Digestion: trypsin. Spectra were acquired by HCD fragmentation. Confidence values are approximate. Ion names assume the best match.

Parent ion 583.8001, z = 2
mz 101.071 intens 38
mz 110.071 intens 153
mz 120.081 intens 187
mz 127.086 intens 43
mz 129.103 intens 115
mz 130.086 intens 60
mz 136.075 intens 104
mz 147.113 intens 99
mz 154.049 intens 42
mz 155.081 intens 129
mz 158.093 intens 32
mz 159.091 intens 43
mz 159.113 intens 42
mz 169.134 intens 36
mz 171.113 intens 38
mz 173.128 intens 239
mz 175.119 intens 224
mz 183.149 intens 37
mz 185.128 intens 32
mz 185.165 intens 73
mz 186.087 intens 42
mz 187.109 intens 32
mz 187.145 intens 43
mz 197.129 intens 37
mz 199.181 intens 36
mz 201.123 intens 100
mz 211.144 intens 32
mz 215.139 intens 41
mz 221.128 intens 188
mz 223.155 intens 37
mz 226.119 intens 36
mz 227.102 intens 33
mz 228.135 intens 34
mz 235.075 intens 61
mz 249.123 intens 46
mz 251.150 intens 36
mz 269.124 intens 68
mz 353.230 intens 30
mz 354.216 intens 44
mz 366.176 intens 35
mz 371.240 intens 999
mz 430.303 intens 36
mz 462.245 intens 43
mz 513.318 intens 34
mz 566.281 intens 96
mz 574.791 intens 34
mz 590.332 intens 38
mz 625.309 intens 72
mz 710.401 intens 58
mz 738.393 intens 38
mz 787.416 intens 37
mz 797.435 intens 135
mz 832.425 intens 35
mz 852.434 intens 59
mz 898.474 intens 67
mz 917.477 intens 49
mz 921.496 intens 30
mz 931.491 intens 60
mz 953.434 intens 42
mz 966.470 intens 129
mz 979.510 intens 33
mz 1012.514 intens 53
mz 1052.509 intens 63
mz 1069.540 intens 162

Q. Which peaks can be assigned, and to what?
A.
175.119: y1
462.245: y3
625.309: y4
738.393: y5
852.434: y6
966.470: y7
201.123: b2
158.093: y1-NH3
173.128: a2
574.791: parent-H2O++
136.075: immonium Y
159.091: immonium W

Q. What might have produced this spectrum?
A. SINNLYTWR 95%
Probably co-isolated: PGNTSFFQIR [z=2] - b2 155.081, b3 269.124, y5 710.401, y6 797.435, y7 898.474, y8 1012.514, y9 1069.540